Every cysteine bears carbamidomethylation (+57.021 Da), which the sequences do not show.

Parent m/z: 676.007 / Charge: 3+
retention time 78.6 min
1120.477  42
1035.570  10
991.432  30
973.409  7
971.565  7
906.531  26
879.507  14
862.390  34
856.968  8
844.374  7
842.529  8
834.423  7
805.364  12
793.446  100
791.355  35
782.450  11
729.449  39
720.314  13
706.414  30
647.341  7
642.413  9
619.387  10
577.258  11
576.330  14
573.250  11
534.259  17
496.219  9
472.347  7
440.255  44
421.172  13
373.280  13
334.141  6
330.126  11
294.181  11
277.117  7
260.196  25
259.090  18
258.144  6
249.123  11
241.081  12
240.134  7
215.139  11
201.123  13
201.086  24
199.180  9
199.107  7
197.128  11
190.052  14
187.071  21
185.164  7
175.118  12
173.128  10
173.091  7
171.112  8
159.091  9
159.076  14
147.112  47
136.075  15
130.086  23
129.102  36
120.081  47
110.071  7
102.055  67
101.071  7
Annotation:
147.112	y(1)+ +K
260.196	y(2)+ +I
373.280	y(3)+ +L
472.347	y(4)+ +V
619.387	y(5)+ +M(+15.99)
706.414	y(6)+ +S
793.446	y(7)+ +S
906.531	y(8)+ +I
1035.570	y(9)+ +E
187.071	b(2)+ +GE
573.250	b(5)+ +EKE
720.314	b(6)+ +F
791.355	b(7)+ +A
862.390	b(8)+ +A
991.432	b(9)+ +E
496.219	b(9)++
1120.477	b(10)+ +E
129.102	y(1)-H2O+
130.086	y(1)-NH3+
642.413	y(6)-CH4SO+
729.449	y(7)-CH4SO+
842.529	y(8)-CH4SO+
844.374	b(8)-H2O+
159.076	a(2)+
173.091	internal AE-CO
173.128	internal IS-CO
201.086	internal AE
201.123	internal IS
240.134	internal EK-H2O
241.081	internal EE-H2O
249.123	internal EF-CO
258.144	internal EK
259.090	internal EE
277.117	internal EF
330.126	internal AEE
334.141	internal SM(+15.99)V
421.172	internal SSM(+15.99)V
102.055	imm E
120.081	imm F
Possible identities: {"GEEKEFAAEEISSM(+15.99)VLIK": "99%"}
Modifications: oxidation on M14
Molecular formula: C88H144N20O32S
Share of listed intensity explained: 75%
Taxon: Marchantia polymorpha
Observed mass: 2024.999 Da
Order taken from the database: G1-E2, E3-E5

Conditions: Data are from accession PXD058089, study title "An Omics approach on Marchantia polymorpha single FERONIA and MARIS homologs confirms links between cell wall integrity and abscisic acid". Species: Marchantia polymorpha. Experimental condition: run type: fraction series; material: thallus with rhizoids; pooled conditions: Tak-1, Tak-2, Mpfer-1, Mpmri-1; extract: strong cation exchange fractionation; fraction: SCX fraction 7. Protein cleavage by trypsin. Note that the data were acquired on Q Exactive Plus with HCD fragmentation.